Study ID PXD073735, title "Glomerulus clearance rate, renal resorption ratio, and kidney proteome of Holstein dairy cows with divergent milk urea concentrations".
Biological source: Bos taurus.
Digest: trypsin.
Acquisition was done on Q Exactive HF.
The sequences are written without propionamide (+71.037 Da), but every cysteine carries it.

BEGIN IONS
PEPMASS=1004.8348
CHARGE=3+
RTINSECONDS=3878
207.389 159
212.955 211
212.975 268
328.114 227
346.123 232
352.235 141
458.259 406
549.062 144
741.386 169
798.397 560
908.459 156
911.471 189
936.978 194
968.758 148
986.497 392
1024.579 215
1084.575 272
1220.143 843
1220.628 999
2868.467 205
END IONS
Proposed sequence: ETDLDPSSPVVGPQHNTVDILGPGEPDVK
Chance of being right: 0.90
Runners-up: none
Formula: C130H206N34O48
Monoisotopic mass: 3011.4724 Da
Precursor error: +3.4 ppm
Explained intensity: 79%
Backbone bonds with an ion: 11 of 28
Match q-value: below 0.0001
Protein: Amino acid transporter heavy chain SLC3A1 (SLC3A1, Q3SZF7)
Protein positions: 32-60
Observed mass: 3011.483 Da
Order taken from the database: E1-D3, L4-D5, P6-S8, P9-V10, P13-D19, P23-E25, P26-K29
Fragment annotation:
y4	458.26
y7	741.39
y8	798.40
y9	911.47
y10	1024.58
y17²⁺	908.46
y18²⁺	936.98
y19²⁺	986.50
y21²⁺	1084.58
y24²⁺	1220.14
b3	346.12
y12-H2O	1220.63
b3-H2O	328.11